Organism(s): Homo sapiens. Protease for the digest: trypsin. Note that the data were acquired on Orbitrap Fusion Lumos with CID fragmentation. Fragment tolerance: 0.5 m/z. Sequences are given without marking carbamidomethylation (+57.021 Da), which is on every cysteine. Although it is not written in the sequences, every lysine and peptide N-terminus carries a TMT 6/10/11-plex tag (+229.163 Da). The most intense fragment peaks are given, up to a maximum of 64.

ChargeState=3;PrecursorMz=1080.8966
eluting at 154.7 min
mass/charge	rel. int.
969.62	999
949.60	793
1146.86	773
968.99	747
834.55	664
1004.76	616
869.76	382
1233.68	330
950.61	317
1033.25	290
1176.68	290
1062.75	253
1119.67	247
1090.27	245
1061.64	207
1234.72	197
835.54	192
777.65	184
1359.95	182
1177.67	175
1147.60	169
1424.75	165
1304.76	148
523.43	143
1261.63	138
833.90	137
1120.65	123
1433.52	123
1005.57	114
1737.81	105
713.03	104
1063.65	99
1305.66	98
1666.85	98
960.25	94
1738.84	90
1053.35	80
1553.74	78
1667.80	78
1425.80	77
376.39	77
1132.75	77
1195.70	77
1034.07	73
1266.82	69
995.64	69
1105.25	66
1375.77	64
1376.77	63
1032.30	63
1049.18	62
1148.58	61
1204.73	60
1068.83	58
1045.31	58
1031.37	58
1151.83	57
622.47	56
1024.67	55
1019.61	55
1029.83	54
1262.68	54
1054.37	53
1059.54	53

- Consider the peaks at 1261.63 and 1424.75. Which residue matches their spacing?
  The peaks are 163.12 apart, matching tyrosine (Y) with residue mass 163.06.

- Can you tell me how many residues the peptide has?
  Its length is 26 residues.

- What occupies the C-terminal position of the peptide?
  K = lysine.

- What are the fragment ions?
  m/z 376.39: y1
m/z 523.43: y2
m/z 622.47: y3
m/z 713.03: b10(2+)
m/z 777.65: b11(2+)
m/z 834.55: y5
m/z 835.54: y5 13C
m/z 869.76: b13(2+)
m/z 949.60: y6
m/z 950.61: y6 13C
m/z 960.25: b15-H2O(2+)
m/z 968.99: b15(2+)
m/z 995.64: b16-H2O(2+)
m/z 1004.76: b16(2+)
m/z 1019.61: b7
m/z 1033.25: b17(2+)
m/z 1061.64: b18(2+)
m/z 1062.75: y7
m/z 1063.65: y7 13C
m/z 1090.27: b19(2+)
m/z 1119.67: y8
m/z 1146.86: b20(2+)
m/z 1176.68: y9
m/z 1177.67: y9 13C
m/z 1233.68: y10
m/z 1234.72: y10 13C
m/z 1261.63: b9
m/z 1262.68: b9 13C
m/z 1304.76: y11
m/z 1305.66: y11 13C
m/z 1359.95: b24(2+)
m/z 1375.77: y12
m/z 1376.77: y12 13C
m/z 1424.75: b10
m/z 1425.80: b10 13C
m/z 1433.52: b25(2+)
m/z 1553.74: b11
m/z 1666.85: b12
m/z 1667.80: b12 13C
m/z 1737.81: b13
m/z 1738.84: b13 13C

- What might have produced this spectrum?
  VLSTEEMELYELAQAAGGGIDPDVFK
Confidence: 0.99
Alternatives: none close

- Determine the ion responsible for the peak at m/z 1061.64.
  The identity of the m/z 1061.64 peak is b18(2+): the first 18 residues (VLSTEEMELYELAQAAGG), charge 2+.

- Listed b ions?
  b7, b9, b10, b11, b12, b13, b15, b16, b17, b18, b19, b20, b24 and b25.